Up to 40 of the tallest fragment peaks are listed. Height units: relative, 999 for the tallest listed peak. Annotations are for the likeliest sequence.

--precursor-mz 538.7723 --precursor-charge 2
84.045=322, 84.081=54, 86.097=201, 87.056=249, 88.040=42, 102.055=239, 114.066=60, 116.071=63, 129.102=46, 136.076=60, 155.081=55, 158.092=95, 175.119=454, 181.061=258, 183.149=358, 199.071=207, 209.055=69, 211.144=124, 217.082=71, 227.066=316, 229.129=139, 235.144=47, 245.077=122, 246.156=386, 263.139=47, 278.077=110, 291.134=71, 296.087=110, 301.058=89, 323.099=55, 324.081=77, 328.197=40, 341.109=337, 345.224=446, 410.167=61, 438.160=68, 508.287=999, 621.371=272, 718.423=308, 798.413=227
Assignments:
508.287,y4
175.119,y1
345.224,y3
246.156,y2
183.149,int. PL-28
341.109,b3-18
84.045,immonium E-18
227.066,b2-18
718.423,y6
621.371,y5
87.056,immonium N
102.055,a1
86.097,immonium L/I
229.129,y2-17
211.144,int. PL
245.077,b2
158.092,y1-17
217.082,a2
438.160,b4-18
136.076,immonium Y
263.139,int. YV
235.144,int. YV-28
88.040,immonium D
328.197,y3-17
Proposed peptide: EDNPLYVAR 99%
PTMs: none; Chemical formula: C47H73N13O16; Monoisotopic mass: 1075.5298 Da; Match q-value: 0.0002; Protein: Phenylalanine--tRNA ligase beta subunit (pheT, A0A0B6B011); Order not fixed by the main ion series: E1-D2

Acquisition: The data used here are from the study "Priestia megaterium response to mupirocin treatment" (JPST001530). Sample source (organism): Priestia megaterium NBRC 15308 = ATCC 14581. Experimental condition: strain: NBRC 15308 (ATCC 14581). For digestion, trypsin was used. The spectra were recorded on Q Exactive.